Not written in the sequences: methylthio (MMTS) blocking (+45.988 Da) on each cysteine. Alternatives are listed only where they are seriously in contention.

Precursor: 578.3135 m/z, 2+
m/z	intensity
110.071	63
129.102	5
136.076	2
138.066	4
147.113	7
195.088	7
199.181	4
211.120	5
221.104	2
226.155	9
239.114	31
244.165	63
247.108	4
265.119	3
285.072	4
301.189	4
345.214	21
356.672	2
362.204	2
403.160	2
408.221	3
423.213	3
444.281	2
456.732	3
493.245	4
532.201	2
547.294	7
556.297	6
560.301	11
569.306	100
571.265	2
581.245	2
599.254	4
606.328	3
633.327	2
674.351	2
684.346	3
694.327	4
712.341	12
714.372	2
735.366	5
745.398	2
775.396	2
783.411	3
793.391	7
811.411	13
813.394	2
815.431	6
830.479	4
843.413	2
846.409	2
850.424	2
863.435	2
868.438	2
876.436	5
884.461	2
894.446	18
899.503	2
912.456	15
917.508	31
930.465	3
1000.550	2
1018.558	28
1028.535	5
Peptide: HTSSWLVTPK (99%)
Mods: none | Formula: C53H82N14O15 | Monoisotopic mass: 1154.6084 Da | Share of listed intensity explained: 78% | Bonds covered: 8 of 9 | Observed mass: 1154.612 Da | Order taken from the database: S4-W5
Explained peaks: prec-H2O++ (569.306); immonium H (110.071); y2 (244.165); b2 (239.114); y8 (917.508); y9 (1018.558); y3 (345.214); b8-H2O (894.446); b8 (912.456); b7 (811.411); b6 (712.341); y2-H2O (226.155); y1 (147.113); y1-H2O (129.102); a2 (211.120); b6-H2O (694.327); b5 (599.254); y7 (830.479); a6 (684.346); a7 (783.411); b8++ (456.732); b5-H2O (581.245); y8-H2O (899.503); y9-H2O (1000.550); y4 (444.281); a8 (884.461); b6++ (356.672); b2-H2O (221.104); a5 (571.265)

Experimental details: This sample is of Rattus norvegicus origin. The sample: strain: BXH6 recombinant inbred; material: liver; genotype: wild type. Proteolytic enzyme: trypsin. These are HCD spectra acquired on Orbitrap Exploris 480.